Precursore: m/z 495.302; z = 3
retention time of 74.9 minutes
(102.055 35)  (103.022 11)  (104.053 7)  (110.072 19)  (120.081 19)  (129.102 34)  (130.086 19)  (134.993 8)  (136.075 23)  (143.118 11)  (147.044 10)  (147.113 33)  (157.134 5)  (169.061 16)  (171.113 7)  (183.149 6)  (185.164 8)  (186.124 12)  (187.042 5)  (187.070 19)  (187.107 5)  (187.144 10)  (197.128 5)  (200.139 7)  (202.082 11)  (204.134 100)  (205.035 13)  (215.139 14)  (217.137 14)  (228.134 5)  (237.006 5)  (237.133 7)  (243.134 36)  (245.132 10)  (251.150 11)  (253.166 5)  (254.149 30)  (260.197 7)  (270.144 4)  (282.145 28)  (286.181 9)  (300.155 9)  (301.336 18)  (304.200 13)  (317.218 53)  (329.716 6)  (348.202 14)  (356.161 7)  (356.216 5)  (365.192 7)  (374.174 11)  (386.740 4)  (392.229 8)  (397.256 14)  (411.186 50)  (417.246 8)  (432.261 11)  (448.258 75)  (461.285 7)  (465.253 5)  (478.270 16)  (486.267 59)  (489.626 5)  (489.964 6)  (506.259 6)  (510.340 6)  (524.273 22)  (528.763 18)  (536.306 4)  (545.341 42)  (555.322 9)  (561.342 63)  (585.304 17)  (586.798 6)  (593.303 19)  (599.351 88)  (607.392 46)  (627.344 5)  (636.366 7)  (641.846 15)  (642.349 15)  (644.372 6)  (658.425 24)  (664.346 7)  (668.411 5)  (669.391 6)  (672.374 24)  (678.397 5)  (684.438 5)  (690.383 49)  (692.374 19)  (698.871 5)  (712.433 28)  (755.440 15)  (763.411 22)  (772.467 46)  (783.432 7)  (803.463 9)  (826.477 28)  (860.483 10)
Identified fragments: 102.055 is immonium E, 129.102 is y1-H2O, 130.086 is y1-NH3, 147.113 is y1, 186.124 is b3(2+), 253.166 is b2-NH3, 329.716 is y5(2+), 386.740 is y6(2+), 432.261 is y3, 486.267 is b4, 489.626 is p-NH3(3+), 489.964 is p-NH3(3+)+i, 545.341 is y4, 599.351 is b5, 658.425 is y5, 684.438 is a6, 712.433 is b6, 755.440 is y6-NH3, 772.467 is y6, 826.477 is b7
Interpretation: LRTDLLNIIREK (confident)
Modifications: none
Matched intensity: 29%
Backbone bonds with an ion: 8 of 11
Source protein: Telomeric repeat-binding factor 2 (Terf2, O35144)
Residues: 236-247
Organism: Mus musculus
Stretches of unproven order: L1-T3, R10-E11
Probable co-eluting peptide: EGLEIMIGK, charge 2, m/z 495.27; its peaks: 187.070 is b2, 204.134 is y2, 300.155 is b3, 317.218 is y3, 448.258 is y4, 561.342 is y5, 690.383 is y6

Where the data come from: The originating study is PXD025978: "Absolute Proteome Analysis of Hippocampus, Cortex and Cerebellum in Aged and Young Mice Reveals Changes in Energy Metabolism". The material is from Mus musculus. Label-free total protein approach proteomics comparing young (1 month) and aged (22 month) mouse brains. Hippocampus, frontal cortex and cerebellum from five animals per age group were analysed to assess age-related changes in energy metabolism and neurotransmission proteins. Conditions of this sample: strain: C57BL/10J; extract: SDS lysate, MED FASP LysC and trypsin digest. Peptides were produced with trypsin as the protease. The fragmentation method was HCD, and the measurements were made on Q Exactive HF.